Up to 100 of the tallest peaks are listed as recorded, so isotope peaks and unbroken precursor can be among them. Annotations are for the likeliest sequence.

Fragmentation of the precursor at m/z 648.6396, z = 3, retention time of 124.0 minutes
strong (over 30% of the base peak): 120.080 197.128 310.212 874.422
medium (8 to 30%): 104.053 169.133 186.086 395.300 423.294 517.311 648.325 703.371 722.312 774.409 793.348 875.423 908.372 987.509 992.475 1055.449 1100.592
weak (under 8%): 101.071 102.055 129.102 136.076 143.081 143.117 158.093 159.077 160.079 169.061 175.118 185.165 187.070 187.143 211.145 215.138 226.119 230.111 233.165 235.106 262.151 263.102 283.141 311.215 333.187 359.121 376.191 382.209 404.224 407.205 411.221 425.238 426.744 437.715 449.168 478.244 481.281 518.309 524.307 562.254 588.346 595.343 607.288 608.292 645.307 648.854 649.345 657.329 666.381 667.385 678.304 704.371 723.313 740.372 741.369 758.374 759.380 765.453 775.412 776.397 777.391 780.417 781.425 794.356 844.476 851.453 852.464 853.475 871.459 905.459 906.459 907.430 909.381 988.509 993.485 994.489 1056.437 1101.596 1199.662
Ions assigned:
- y1 +R, 175.118
- y3 +TM, 407.205
- y4 +A, 478.244
- y5 +E, 607.288
- y6 +D, 722.312
- y7 +A, 793.348
- y8 +D, 908.372
- y9 +F, 1055.449
- b4, 449.168
- b5 +L, 562.254
- y1-NH3, 158.093
- b6-H2O, 657.329
- b7-H2O, 758.374
- b8-H2O, 871.459
- E immonium, 102.055
- M immonium, 104.053
- F immonium, 120.080
- y5 iso1, 608.292
- y6 iso1, 723.313
- b7-H2O iso1, 759.380
- y7 iso1, 794.356
- y8 iso1, 909.381
Proposed sequence: MTTDLLTLFDADEATMR (prob. 0.99)
PTMs: none; Elemental formula: C82H134N20O30S2; Calculated mass: 1942.9016 Da; Precursor mass error: -2.4 ppm; Matched intensity: 21%; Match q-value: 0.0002; Measured neutral mass: 1942.897 Da
Probable second peptide in the scan: ANPVVDLAAVSMADALAASR, 3+, precursor 648.00. Ions: b2 186.086, y2 262.151, b3 283.141, y3 333.187, b4 382.209, y4 404.224, y5 517.311, y6 588.346, y7 703.371, y8 774.409, y10 992.475

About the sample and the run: Protease used: trypsin. Fragmentation by HCD; spectra measured on Orbitrap Exploris 480.